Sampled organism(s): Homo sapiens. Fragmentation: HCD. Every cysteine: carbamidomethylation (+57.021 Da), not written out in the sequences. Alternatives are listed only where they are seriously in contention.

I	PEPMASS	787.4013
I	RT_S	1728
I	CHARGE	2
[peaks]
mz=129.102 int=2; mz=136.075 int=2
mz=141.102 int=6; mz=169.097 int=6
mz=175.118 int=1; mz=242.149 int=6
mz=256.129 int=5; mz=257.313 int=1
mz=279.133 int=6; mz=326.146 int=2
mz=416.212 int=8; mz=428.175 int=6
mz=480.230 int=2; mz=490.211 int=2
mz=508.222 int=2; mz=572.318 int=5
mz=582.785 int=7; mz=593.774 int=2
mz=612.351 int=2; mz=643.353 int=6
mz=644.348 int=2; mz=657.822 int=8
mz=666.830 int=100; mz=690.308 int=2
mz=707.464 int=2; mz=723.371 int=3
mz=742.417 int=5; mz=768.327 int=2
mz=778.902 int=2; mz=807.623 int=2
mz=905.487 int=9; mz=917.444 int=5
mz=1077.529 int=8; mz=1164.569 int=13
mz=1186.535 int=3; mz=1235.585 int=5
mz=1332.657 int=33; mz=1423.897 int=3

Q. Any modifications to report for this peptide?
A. None to report.

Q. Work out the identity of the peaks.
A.
m/z 416.212: y4
m/z 572.318: y5
m/z 643.353: y6
m/z 742.417: y7
m/z 905.487: y8
m/z 1077.529: y10
m/z 1164.569: y11
m/z 582.785: y11^2+
m/z 1235.585: y12
m/z 1332.657: y13
m/z 666.830: y13^2+
m/z 723.371: y14^2+
m/z 242.149: b3
m/z 129.102: y1-H2O
m/z 657.822: y13-H2O^2+
m/z 141.102: int. PA-CO
m/z 169.097: int. PA
m/z 256.129: int. PAS
m/z 428.175: int. PASGD
m/z 136.075: immonium Y

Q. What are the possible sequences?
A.
1. GAIPASGDYVARPGDK, near certain, 99%

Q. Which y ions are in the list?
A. y4, y5, y6, y7, y8, y10, y11, y12, y13 and y14.